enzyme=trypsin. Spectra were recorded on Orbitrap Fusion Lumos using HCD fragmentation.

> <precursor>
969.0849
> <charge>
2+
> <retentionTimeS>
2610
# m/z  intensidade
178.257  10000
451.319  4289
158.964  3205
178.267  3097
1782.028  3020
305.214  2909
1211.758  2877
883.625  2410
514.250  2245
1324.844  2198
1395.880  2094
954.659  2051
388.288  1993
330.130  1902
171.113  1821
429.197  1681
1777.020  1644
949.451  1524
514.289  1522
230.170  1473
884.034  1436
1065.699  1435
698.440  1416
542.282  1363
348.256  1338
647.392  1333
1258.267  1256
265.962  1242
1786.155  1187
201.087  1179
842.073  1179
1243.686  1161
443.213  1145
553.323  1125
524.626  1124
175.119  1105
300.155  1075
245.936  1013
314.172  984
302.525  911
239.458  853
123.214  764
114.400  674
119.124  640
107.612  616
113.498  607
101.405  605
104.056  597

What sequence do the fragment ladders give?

The precursor at m/z 969.0849 with charge 2+ has a neutral mass of 1936.155 Da.

Stepping through the y ions from the C-terminus, beginning from water plus a proton (19.018):
y1 451.319: +432.301 = K(+304.21)
y2 883.625: +432.306 = K(+304.21)
y3 954.659: +71.034 = A
y5 1211.758: +257.099 = perhaps A + W, or C(+57.02) + P, or E + Q (order unknown)
y6 1324.844: +113.086 = L/I
y7 1395.880: +71.036 = A
Mass difference, last y ion to MH+: 541.28 = a stretch that the mass alone does not identify

b series from the N-terminal end, starting value H+ (1.007):
b2 171.113: +170.106 = perhaps A + V, or G + L/I (order unknown)
b3 300.155: +129.042 = E
b4 429.197: +129.042 = E
b5 542.282: +113.085 = L/I

These steps get as far as {170.106}EELAL{257.099}AK(+304.21)K(+304.21), leaving the gaps open. L is written for L/I.

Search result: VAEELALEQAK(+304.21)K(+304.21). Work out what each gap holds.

170.106: VA, 170.106 by calculation
257.099: EQ, 257.101 by calculation
Calculated mass 1936.149 Da; observed 1936.155 Da.

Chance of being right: 99%
Identified fragments: b2 = 171.11, b3 = 300.16, cleaved tag = 305.21, int(ELA) = 314.17, int(AEE) = 330.13, b4 = 429.20, int(AEEL) = 443.21, y1 = 451.32, a5 = 514.29, b5 = 542.28, y7^2+ = 698.44, y2 = 883.63, y10^2+ = 884.03, y3 = 954.66, y4-17 = 1065.70, y5 = 1211.76, y6 = 1324.84, y7 = 1395.88